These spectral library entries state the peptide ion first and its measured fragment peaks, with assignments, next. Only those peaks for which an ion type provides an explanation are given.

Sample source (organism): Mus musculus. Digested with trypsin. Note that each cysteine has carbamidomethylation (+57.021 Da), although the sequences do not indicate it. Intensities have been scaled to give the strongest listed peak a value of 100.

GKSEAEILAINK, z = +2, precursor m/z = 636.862
129.102 100 y1-H2O
130.086 7 y1-NH3
147.113 12 y1
169.097 8 b2-NH3
186.124 38 b2
217.081 4 internal SE
244.129 11 y2-NH3
255.144 5 b3-H2O
261.156 29 y2
273.155 5 b3
374.241 11 y3
417.161 5 internal SEAE
427.257 5 y8-H2O++
445.278 15 y4
558.361 12 y5
602.282 4 b6
627.855 5 precursor-H2O++
671.446 8 y6
715.363 9 b7
800.486 8 y7
828.442 6 b8
871.525 14 y8
899.483 11 b9
1000.568 8 y9
1012.562 4 b10
1087.599 28 y10
How sure: 99%

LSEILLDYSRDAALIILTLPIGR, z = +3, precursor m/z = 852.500
136.076 44 immonium Y
171.113 16 internal IG
175.118 31 y1
183.113 17 b2-H2O
183.149 16 internal LP-CO
199.179 30 internal IL-CO
201.123 21 b2
211.144 15 internal LP
215.138 16 internal LT
227.174 24 internal IL
312.154 22 b3-H2O
330.165 19 b3
425.248 19 y4-NH3
442.276 73 y4
443.249 14 b4
555.364 43 y5
653.334 21 b11++
656.408 100 y6
688.854 21 b12++
724.374 39 b13++
769.492 75 y7
882.574 72 y8
995.657 20 y9
1000.573 26 y18++
1057.116 17 y19++
1447.747 47 b13
How sure: 99%